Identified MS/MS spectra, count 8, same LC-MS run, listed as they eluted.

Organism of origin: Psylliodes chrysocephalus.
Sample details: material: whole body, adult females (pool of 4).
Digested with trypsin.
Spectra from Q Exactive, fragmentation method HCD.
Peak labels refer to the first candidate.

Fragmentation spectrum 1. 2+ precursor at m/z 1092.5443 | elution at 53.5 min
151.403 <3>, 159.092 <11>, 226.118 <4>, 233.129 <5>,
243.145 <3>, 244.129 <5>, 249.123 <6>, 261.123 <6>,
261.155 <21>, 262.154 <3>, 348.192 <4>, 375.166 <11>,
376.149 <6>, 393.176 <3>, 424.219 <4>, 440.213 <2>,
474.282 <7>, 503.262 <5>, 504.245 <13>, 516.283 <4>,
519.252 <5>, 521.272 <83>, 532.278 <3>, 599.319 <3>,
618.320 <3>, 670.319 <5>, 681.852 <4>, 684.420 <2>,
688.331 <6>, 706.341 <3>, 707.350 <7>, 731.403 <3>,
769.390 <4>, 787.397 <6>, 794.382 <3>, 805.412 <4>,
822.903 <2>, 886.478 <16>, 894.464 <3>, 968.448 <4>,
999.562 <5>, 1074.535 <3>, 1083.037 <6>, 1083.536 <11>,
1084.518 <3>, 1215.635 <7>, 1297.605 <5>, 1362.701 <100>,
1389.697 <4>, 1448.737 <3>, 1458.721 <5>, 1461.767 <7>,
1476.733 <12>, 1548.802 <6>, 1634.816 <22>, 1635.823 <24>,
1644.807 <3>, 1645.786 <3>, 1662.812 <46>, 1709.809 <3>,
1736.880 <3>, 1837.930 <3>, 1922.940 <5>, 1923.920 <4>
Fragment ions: 261.155 (y2 +NK); 424.219 (y3 +Y); 521.272 (y4 +P); 707.350 (y5 +W); 794.382 (y6 +S); 968.448 (y8 +SS); 1297.605 (y11 +ISE); 1709.809 (y15); 474.282 (b4); 684.420 (b6 +PI); 886.478 (b8 +SD); 999.562 (b9 +I); 1215.635 (b11 +SE); 1389.697 (b13 +SS); 1476.733 (b14 +S); 1662.812 (b15 +W); 1922.940 (b17 +PY); 243.145 (y2-H2O); 244.129 (y2-NH3); 503.262 (y4-H2O); 504.245 (y4-NH3); 599.319 (b11-H2O^2+); 1458.721 (b14-H2O); 1644.807 (b15-H2O); 1645.786 (b15-NH3); 822.903 (b15-H2O^2+); 1448.737 (a14); 1634.816 (a15); 1083.037 (prec-H2O^2+); 1083.536 (prec-NH3^2+); 233.129 (internal-PY-CO); 261.123 (internal-PY); 375.166 (internal-PYN); 159.092 (imm W); 1635.823 (a15 iso1)
Peptide matches:
* GIFRPISDISESSSWPYNK isolated at M+1 | 99%
Molecular formula: C99H147N25O31
Theoretical neutral mass: 2182.0695 Da
Order taken from the database: G1-R4, P5-I6, S7-D8, S10-E11, N18-K19

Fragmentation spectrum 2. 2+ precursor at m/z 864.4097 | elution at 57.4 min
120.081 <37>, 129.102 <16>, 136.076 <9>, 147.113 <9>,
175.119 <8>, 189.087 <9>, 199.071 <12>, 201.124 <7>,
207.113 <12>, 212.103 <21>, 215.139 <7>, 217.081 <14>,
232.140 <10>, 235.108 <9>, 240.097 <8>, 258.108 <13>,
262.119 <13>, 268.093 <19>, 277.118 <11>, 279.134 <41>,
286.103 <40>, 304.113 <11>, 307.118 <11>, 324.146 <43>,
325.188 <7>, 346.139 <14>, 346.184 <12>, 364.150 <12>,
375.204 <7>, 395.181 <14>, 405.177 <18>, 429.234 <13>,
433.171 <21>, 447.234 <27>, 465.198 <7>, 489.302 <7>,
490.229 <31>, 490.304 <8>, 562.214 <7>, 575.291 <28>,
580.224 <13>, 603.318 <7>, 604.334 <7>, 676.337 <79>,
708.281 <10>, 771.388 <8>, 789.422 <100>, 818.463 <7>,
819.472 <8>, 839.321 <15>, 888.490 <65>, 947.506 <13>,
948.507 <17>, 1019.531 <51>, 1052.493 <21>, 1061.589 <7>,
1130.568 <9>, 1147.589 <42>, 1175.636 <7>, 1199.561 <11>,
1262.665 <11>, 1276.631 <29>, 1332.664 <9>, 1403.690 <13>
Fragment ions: 175.119 (y1 +R); 232.140 (y2 +G); 346.184 (y3 +N); 447.234 (y4 +T); 575.291 (y5 +Q); 676.337 (y6 +T); 789.422 (y7 +L); 888.490 (y8 +V); 1019.531 (y9 +M); 1147.589 (y10 +Q); 1276.631 (y11 +E); 217.081 (b2 +DT); 304.113 (b3 +S); 580.224 (b5 +FE); 708.281 (b6 +Q); 839.321 (b7 +M); 1130.568 (y10-NH3); 199.071 (b2-H2O); 286.103 (b3-H2O); 433.171 (b4-H2O); 562.214 (b5-H2O); 189.087 (a2); 207.113 (internal-SF-CO); 215.139 (internal-LT); 235.108 (internal-SF); 240.097 (internal-EQ-H2O); 258.108 (internal-EQ); 277.118 (internal-FE); 346.139 (internal-SFE-H2O); 364.150 (internal-SFE); 405.177 (internal-FEQ); 465.198 (internal-TSFE); 120.081 (imm F)
Peptide matches:
* DTSFEQMVLTQTNGR isolated at M+1 | 99%
Molecular formula: C71H115N21O27S
Theoretical neutral mass: 1725.7992 Da
Order taken from the database: D1-T2

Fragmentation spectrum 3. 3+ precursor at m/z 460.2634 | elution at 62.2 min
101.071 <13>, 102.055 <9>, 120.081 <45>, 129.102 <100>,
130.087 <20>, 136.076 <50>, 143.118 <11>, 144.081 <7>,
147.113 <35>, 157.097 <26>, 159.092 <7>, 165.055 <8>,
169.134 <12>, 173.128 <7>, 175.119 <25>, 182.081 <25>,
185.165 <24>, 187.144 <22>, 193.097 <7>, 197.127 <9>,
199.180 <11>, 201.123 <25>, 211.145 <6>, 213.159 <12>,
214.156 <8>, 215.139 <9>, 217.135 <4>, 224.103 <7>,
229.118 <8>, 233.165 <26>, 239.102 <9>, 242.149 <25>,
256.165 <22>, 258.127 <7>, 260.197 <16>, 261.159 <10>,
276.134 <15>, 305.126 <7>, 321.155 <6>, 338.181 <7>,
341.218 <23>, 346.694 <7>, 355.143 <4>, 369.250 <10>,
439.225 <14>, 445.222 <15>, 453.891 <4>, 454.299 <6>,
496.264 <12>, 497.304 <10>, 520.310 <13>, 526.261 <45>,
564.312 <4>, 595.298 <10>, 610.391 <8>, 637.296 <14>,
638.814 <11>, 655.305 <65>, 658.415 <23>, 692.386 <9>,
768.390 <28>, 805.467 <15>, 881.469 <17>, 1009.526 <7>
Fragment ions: 175.119 (y1 +R); 338.181 (y2 +Y); 439.225 (y3 +T); 526.261 (y4 +S); 655.305 (y5 +E); 768.390 (y6 +L); 881.469 (y7 +I); 1009.526 (y8 +Q); 157.097 (b2 +GV); 256.165 (b3 +V); 369.250 (b4 +I); 497.304 (b5 +Q); 610.391 (b6 +I); 321.155 (y2-NH3); 637.296 (y5-H2O); 496.264 (y8-H2O^2+); 129.102 (a2); 185.165 (internal-VI-CO); 213.159 (internal-VI); 214.156 (internal-IQ-CO); 242.149 (internal-IQ); 341.218 (internal-VIQ); 454.299 (internal-VIQI); 101.071 (imm Q); 102.055 (imm E); 136.076 (imm Y)
Peptide matches:
* GVVIQILESTYR isolated at M+1 | 99%
Molecular formula: C62H104N16O19
Theoretical neutral mass: 1376.7664 Da
Order taken from the database: G1-V2

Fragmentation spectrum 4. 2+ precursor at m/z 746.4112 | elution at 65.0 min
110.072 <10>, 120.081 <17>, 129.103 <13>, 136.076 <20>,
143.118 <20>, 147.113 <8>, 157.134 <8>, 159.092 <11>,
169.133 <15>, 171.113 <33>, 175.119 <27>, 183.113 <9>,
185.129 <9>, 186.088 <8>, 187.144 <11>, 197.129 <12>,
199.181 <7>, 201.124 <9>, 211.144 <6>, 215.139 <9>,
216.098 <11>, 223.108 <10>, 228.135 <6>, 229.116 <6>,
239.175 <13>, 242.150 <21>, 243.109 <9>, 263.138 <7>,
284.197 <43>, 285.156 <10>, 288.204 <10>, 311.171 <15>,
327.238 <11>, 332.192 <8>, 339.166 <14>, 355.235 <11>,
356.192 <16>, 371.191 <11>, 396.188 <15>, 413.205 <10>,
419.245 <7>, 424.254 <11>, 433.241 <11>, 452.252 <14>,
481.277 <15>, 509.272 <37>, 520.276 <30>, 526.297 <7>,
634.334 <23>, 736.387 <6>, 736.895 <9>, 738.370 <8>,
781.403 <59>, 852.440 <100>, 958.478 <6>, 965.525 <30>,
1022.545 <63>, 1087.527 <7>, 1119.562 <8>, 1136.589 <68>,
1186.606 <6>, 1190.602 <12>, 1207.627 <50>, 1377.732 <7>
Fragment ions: 175.119 (y1 +R); 288.204 (y2 +L); 419.245 (y3 +M); 634.334 (y5 +NT); 781.403 (y6 +F); 852.440 (y7 +A); 965.525 (y8 +L); 1022.545 (y9 +G); 1136.589 (y10 +N); 1207.627 (y11 +A); 1377.732 (y13 +GI); 171.113 (b2 +IG); 284.197 (b3 +I); 355.235 (b4 +A); 526.297 (b6 +NG); 1119.562 (y10-NH3); 1190.602 (y11-NH3); 452.252 (b5-NH3); 509.272 (b6-NH3); 143.118 (a2); 327.238 (a4); 157.134 (internal-IA-CO); 185.129 (internal-IA); 186.088 (internal-AN); 216.098 (internal-NT); 242.150 (internal-GIA); 243.109 (internal-ANG); 285.156 (internal-NGL); 356.192 (internal-GIAN); 120.081 (imm F)
Peptide matches:
* IGIANGLAFNTMLR isolated at M+1 | 99%
Molecular formula: C66H111N19O18S
Theoretical neutral mass: 1489.8075 Da
Order taken from the database: N10-T11

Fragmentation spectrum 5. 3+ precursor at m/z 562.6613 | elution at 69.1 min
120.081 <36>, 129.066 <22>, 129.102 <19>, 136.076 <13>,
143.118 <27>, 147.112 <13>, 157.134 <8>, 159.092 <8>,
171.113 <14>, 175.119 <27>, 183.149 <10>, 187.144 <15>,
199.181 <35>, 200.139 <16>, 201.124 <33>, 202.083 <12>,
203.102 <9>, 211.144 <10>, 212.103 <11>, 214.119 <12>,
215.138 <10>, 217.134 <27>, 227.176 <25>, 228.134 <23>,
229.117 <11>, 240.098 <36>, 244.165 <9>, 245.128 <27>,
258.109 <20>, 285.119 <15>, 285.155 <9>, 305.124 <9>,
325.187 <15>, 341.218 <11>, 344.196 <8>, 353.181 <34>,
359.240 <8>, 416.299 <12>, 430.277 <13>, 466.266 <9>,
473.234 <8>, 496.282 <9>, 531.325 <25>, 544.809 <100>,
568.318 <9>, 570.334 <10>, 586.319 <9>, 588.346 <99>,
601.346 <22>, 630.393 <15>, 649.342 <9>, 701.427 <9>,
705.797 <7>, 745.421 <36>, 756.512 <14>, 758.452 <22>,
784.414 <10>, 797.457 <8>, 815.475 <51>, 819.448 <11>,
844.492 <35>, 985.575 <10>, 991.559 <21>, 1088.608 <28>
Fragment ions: 175.119 (y1 +R); 359.240 (y3 +IA); 430.277 (y4 +A); 531.325 (y5 +T); 588.346 (y6 +G); 701.427 (y7 +I); 758.452 (y8 +G); 815.475 (y9 +G); 985.575 (y11 +GL); 202.083 (b2 +NS); 473.234 (b5 +TIG); 586.319 (b6 +I); 570.334 (y6-H2O); 797.457 (y9-H2O); 285.119 (b3-H2O); 228.134 (internal-GLG); 285.155 (internal-GLGG); 341.218 (internal-GIIG)
Peptide matches:
* NSTIGIIGLGGIGTAIAR isolated at M+2 | 90%
Molecular formula: C73H130N22O23
Theoretical neutral mass: 1682.9679 Da
Order taken from the database: N1-S2, T3-G5, G8-L9, I16-A17

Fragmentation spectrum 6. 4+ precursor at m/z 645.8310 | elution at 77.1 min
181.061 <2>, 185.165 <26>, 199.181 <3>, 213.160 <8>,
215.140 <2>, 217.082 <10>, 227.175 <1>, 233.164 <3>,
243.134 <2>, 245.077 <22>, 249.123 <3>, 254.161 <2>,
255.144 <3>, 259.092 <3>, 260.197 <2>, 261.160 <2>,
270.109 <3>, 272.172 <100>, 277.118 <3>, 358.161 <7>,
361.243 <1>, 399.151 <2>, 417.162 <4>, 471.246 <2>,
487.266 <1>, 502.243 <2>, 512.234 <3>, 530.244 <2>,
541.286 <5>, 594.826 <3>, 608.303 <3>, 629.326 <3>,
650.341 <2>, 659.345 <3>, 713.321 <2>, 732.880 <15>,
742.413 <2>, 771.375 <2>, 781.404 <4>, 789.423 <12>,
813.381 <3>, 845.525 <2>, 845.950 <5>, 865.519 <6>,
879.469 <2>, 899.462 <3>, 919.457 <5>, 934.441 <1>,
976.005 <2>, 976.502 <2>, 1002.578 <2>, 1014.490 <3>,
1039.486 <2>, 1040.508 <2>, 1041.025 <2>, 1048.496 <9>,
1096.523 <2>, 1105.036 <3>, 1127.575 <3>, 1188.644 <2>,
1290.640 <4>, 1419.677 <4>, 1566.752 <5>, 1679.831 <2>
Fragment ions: 272.172 (y2 +PR); 879.469 (y7); 781.404 (y12^2+); 1105.036 (y17^2+); 213.160 (b2 +VL); 629.326 (b6); 742.413 (b7 +L); 919.457 (b15^2+); 976.005 (b16^2+ +I); 1040.508 (b17^2+ +E); 254.161 (y2-H2O); 255.144 (y2-NH3); 1096.523 (y17-NH3^2+); 185.165 (a2); 215.140 (internal-EL-CO); 233.164 (internal-LF-CO); 243.134 (internal-EL); 249.123 (internal-FE-CO); 259.092 (internal-EE); 261.160 (internal-LF); 277.118 (internal-FE); 358.161 (internal-ELD); 417.162 (internal-GTEE); 471.246 (internal-IELD); 976.502 (b16^2+ iso1)
Peptide matches:
* VLGTEELFEYLDKYHIELDPR isolated at M+1 | 99%
Molecular formula: C119H179N27O37
Theoretical neutral mass: 2578.2955 Da
Order taken from the database: V1-L2, G3-T4, F8-E9, Y10-Y14, L18-D19, P20-R21

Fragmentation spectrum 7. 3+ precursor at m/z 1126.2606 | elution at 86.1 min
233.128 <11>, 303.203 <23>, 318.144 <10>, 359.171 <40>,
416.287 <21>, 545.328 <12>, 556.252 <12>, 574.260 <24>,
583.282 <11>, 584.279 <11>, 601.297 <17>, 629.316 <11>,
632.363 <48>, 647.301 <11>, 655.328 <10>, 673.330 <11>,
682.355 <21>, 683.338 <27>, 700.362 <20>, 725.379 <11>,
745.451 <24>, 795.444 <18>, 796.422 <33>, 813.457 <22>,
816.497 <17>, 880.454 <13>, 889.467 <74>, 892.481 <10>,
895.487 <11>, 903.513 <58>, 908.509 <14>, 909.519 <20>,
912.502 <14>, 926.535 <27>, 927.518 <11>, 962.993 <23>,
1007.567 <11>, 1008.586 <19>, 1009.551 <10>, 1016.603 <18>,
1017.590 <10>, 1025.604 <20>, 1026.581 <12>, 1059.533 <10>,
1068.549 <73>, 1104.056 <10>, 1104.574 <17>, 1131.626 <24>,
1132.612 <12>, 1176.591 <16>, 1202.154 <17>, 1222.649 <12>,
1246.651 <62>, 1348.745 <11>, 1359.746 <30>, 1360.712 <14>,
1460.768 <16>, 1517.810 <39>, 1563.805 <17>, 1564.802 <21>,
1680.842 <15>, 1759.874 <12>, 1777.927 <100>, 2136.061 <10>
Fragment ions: 303.203 (y3 +GVK); 416.287 (y4 +L); 545.328 (y5 +E); 632.363 (y6 +S); 745.451 (y7 +I); 816.497 (y8 +A); 903.513 (y9 +S); 1016.603 (y10 +I); 1131.626 (y11 +D); 1246.651 (y12 +D); 1359.746 (y13 +I); 1460.768 (y14 +T); 1517.810 (y15 +G); 1680.842 (y16 +Y); 1777.927 (y17 +P); 889.467 (y17^2+); 962.993 (y18^2+ +F); 2136.061 (y20 +PN); 1068.549 (y20^2+); 1104.056 (y21^2+ +A); 601.297 (b6); 700.362 (b7 +V); 813.457 (b8 +L); 926.535 (b9 +L); 1025.604 (b10 +V); 880.454 (y17-H2O^2+); 1059.533 (y20-H2O^2+); 583.282 (b6-H2O); 584.279 (b6-NH3); 682.355 (b7-H2O); 683.338 (b7-NH3); 795.444 (b8-H2O); 796.422 (b8-NH3); 908.509 (b9-H2O); 909.519 (b9-NH3); 1008.586 (b10-NH3); 318.144 (internal-PYG); 359.171 (internal-PNF); 647.301 (internal-PYGTID)
Peptide matches:
* AINSNTVLLVGSAPNFPYGTIDDISAISELGVK isolated at M+1 | 99%
Molecular formula: C151H243N37O50
Theoretical neutral mass: 3374.7610 Da
Order taken from the database: A1-T6, G11-S12, P14-N15, G31-K33

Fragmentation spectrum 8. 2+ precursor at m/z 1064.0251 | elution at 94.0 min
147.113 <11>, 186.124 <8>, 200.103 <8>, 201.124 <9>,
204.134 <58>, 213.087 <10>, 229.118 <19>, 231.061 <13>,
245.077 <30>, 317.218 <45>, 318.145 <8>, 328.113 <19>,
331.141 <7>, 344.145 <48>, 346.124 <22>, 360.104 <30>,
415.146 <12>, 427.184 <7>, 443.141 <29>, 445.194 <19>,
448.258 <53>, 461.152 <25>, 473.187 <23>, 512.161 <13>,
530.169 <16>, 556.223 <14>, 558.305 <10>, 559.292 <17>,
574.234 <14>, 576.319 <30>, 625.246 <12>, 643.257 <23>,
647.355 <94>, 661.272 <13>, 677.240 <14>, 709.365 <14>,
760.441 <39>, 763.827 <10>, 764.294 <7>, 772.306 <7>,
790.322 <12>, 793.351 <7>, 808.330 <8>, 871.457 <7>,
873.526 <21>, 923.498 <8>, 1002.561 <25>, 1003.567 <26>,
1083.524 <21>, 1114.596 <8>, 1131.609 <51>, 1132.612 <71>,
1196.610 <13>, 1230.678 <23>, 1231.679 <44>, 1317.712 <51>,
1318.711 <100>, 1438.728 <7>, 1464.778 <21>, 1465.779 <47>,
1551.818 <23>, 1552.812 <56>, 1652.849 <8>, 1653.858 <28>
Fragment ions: 147.113 (y1 +K); 204.134 (y2 +G); 317.218 (y3 +L); 448.258 (y4 +M); 576.319 (y5 +Q); 647.355 (y6 +A); 760.441 (y7 +I); 873.526 (y8 +L); 1002.561 (y9 +E); 1131.609 (y10 +E); 1230.678 (y11 +V); 1317.712 (y12 +S); 1464.778 (y13 +F); 1551.818 (y14 +S); 1652.849 (y15 +T); 229.118 (b2 +ID); 344.145 (b3 +D); 473.187 (b4 +E); 574.234 (b5 +T); 661.272 (b6 +S); 808.330 (b7 +F); 186.124 (y2-H2O); 559.292 (y5-NH3); 556.223 (b5-H2O); 643.257 (b6-H2O); 790.322 (b7-H2O); 201.124 (a2); 445.194 (a4); 200.103 (internal-AQ); 231.061 (internal-DD); 245.077 (internal-DE); 328.113 (internal-DET-H2O); 346.124 (internal-DET); 360.104 (internal-DDE); 461.152 (internal-DDET); 1003.567 (y9 iso1); 1132.612 (y10 iso1); 1231.679 (y11 iso1); 1318.711 (y12 iso1); 1465.779 (y13 iso1); 1552.812 (y14 iso1); 1653.858 (y15 iso1)
Peptide matches:
* IDDETSFSVEELIAQMLGK isolated at M+2 | 99%
Molecular formula: C92H149N21O34S
Theoretical neutral mass: 2124.0297 Da
Order taken from the database: I1-D2